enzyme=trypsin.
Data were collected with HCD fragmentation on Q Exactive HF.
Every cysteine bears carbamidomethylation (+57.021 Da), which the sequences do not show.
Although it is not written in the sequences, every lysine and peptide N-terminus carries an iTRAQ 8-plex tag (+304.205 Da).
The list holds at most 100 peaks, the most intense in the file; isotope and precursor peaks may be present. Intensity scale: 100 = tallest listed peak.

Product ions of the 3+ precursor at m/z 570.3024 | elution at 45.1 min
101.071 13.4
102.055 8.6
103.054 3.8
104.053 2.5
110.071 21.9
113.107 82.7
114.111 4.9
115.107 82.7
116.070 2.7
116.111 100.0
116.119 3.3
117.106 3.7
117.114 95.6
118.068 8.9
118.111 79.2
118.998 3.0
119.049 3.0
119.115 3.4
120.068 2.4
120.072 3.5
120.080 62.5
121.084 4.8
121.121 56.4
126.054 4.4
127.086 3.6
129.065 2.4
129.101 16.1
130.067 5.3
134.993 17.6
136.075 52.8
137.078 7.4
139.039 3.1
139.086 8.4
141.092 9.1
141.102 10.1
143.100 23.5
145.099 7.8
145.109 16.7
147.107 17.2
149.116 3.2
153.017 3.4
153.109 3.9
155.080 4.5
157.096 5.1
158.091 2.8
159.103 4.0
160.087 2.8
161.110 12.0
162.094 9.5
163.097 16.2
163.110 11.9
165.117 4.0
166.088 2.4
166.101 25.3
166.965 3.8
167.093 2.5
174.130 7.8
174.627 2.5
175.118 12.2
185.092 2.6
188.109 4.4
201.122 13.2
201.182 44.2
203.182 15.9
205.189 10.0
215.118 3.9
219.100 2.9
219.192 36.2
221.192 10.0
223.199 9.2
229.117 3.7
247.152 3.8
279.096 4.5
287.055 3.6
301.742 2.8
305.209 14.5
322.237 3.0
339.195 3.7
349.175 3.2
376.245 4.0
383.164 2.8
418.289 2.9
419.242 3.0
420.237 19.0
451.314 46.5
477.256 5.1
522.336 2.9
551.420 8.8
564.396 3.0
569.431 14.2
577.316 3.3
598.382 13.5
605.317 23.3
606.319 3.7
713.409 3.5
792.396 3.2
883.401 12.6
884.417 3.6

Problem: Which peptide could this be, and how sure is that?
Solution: DGQYDLDFK
Chance of being right: 0.99
Competing matches: nothing close

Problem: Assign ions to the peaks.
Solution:
- y1, 451.314
- y2, 598.382
- y3, 713.409
- b1, 420.237
- b2, 477.256
- b3, 605.317
- b5, 883.401
- a3, 577.316
- immonium Q, 101.071
- immonium Y, 136.075
- whole tag, 305.209
- tag reporter, 113.107
- tag reporter, 114.111
- tag reporter, 115.107
- tag reporter, 116.111
- tag reporter, 116.119
- tag reporter, 117.106
- tag reporter, 117.114
- tag reporter, 118.111
- tag reporter, 119.115
- tag reporter, 121.121
- immonium Y iso1, 137.078
- b3 iso1, 606.319